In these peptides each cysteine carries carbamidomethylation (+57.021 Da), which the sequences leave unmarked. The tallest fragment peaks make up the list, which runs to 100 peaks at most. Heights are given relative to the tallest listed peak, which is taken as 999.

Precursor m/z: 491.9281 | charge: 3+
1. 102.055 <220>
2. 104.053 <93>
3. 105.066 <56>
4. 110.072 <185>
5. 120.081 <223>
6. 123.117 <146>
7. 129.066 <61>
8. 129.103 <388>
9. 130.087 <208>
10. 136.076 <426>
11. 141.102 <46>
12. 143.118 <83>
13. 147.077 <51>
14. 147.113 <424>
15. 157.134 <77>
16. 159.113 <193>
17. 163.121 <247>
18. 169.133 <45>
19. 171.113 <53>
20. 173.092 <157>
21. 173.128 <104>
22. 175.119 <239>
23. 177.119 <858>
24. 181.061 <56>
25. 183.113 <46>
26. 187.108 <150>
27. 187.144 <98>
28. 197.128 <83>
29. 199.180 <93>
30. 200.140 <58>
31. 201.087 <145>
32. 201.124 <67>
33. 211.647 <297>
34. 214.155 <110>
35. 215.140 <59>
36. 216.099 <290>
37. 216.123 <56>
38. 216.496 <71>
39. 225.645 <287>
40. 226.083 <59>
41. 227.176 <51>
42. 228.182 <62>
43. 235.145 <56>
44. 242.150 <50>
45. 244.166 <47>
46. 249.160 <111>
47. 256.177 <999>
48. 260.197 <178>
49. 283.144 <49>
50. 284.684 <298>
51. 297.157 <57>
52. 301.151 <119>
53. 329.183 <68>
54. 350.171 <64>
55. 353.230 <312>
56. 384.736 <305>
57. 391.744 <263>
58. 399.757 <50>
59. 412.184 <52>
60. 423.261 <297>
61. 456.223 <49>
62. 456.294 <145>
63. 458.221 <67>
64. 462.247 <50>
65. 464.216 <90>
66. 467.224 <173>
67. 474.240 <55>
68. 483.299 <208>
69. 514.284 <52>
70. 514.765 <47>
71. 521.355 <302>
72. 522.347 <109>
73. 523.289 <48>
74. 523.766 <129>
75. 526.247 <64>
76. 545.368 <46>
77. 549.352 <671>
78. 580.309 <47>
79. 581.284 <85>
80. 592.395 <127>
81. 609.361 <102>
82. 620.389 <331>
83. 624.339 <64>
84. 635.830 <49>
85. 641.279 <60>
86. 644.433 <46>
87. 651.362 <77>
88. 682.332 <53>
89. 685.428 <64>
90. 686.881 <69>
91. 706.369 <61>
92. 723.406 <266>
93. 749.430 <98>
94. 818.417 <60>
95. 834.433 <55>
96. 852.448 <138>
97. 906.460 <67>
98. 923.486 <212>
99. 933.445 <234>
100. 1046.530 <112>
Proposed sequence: VSQILN[Deamidated]GHTGTFAK (0.99)
Mods: deamidation on N6
Calculated monoisotopic mass: 1472.7623 Da
Mass error: +0.1 ppm
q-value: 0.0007
Source protein: Clathrin heavy chain (CHC, D7FWD1)
Location: 176-189
Organism: Ectocarpus siliculosus
Measured neutral mass: 1472.762 Da
Order not shown by the fragments: V1-S2, G7-H8, G10-T11, F12-A13
Peak identities: 110.072 -> H immonium, 120.081 -> F immonium, 129.103 -> y1-H2O, 130.087 -> y1-NH3, 147.113 -> y1, 159.113 -> a2, 183.113 -> y3++, 187.108 -> b2, 200.140 -> y2-H2O, 201.124 -> y2-NH3, 297.157 -> b3-H2O, 458.221 -> y9-H2O++, 467.224 -> y9++, 514.765 -> y10-H2O++, 523.289 -> y5, 523.766 -> y10++, 580.309 -> y11++, 624.339 -> y6, 635.830 -> y12-NH3++, 818.417 -> y8, 933.445 -> y9, 1046.530 -> y10

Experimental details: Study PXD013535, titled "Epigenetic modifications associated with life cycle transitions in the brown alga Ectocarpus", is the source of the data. This sample is of Ectocarpus siliculosus origin. The sample: strain: Ec32; material: histones from isolated nuclei; extract: acid-extracted histones, SDS-PAGE gel band, protease digest. The proteins underwent trypsin digestion. Data were collected with HCD fragmentation on Q Exactive HF-X.